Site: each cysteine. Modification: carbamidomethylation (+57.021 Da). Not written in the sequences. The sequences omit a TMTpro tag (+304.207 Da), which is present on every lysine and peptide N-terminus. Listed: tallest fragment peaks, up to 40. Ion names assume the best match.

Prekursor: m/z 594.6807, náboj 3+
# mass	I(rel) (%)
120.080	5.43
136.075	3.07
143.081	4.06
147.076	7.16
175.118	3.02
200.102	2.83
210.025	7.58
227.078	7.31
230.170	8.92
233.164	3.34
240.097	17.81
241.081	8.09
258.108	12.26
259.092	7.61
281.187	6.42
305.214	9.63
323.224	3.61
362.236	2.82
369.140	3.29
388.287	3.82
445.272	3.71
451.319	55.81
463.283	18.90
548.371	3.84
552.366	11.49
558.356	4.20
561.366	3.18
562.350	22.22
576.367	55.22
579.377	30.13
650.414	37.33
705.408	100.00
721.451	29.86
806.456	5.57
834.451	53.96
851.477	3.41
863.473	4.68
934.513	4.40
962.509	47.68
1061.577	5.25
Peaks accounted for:
ion	m/z
y(1) +K	451.32
y(2) +Q	579.38
y(3) +A	650.41
y(4) +A	721.45
b(1) +G	362.24
b(2) +T	463.28
b(3) +L	576.37
b(4) +E	705.41
b(5) +E	834.45
b(6) +Q	962.51
b(7) +V	1061.58
y(2)-H2O	561.37
y(2)-NH3	562.35
b(2)-H2O	445.27
b(3)-H2O	558.36
a(3)	548.37
a(5)	806.46
a(6)	934.51
internal AA	143.08
internal AQ	200.10
internal EQ-H2O	240.10
internal EE-H2O	241.08
internal EQ	258.11
internal EE	259.09
cleaved tag	305.21
Ranking:
1. GTLEEQVAAQK: 99%
Modified residues: only the fixed ones; Elemental formula: C65[13C]14H134N16[15N]4O25; Precursor mass error: +1.3 ppm; Share of listed intensity explained: 87%; Bonds covered: 10 of 10; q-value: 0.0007; Precursor neutral mass: 1781.020 Da

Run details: The peptides come from proteins digested with trypsin. The data come from Orbitrap Exploris 480. Processing: isotope clusters collapsed and converted to charge 1; other peaks left as measured.